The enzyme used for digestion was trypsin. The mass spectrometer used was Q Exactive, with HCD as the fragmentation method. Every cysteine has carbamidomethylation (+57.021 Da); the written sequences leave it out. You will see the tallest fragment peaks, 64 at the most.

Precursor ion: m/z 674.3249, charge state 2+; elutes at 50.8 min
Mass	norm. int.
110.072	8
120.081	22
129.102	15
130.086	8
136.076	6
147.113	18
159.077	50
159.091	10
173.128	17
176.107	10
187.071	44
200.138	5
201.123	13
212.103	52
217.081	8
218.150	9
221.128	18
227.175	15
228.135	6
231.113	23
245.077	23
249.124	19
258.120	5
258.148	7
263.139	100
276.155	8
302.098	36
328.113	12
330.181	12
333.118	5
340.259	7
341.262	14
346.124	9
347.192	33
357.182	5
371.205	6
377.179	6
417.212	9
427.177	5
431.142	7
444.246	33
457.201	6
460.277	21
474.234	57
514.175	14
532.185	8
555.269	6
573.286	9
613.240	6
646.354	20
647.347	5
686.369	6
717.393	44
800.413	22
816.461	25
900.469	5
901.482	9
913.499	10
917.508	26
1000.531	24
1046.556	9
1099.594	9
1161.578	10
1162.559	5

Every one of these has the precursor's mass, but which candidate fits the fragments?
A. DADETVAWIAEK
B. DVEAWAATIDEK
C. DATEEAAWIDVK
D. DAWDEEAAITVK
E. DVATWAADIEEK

Answer: A

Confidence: secure
Fragment matches: 147.113 = y1; 276.155 = y2; 347.192 = y3; 460.277 = y4; 646.354 = y5; 717.393 = y6; 816.461 = y7; 917.508 = y8; 1046.556 = y9; 1161.578 = y10; 187.071 = b2; 302.098 = b3; 431.142 = b4; 532.185 = b5; 129.102 = y1-H2O; 130.086 = y1-NH3; 514.175 = b5-H2O; 613.240 = b6-H2O; 159.077 = a2; 328.113 = internal DET-H2O; 346.124 = internal DET; 371.205 = internal AWI; 159.091 = Imm-W
Probable co-eluting peptide: FTVSINIEPEAK (2+), giving 218.150 = y2; 249.124 = b2; 444.246 = y4; 573.286 = y5; 686.369 = y6; 800.413 = y7; 913.499 = y8; 1000.531 = y9; 1099.594 = y10